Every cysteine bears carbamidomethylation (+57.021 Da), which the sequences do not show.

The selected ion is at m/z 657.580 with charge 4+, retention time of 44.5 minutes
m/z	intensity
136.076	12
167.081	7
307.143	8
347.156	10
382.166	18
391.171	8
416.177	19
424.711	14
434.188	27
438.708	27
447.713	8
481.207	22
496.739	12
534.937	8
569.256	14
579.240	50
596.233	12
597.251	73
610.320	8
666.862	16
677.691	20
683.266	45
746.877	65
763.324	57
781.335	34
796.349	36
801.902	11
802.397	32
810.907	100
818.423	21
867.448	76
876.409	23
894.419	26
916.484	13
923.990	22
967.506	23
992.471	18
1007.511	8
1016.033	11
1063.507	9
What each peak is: no assignments
First choice: unassigned
Neutral mass: 2626.291 Da

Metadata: Sample source (organism): Homo sapiens. Recorded for this sample: strain: humanized TK-NOG mouse; material: liver tissue lysate; treatment: no RNA control pull-down; extract: biotin-RNA pull-down eluate. The digestion used trypsin. Acquired on Orbitrap Fusion Lumos with HCD.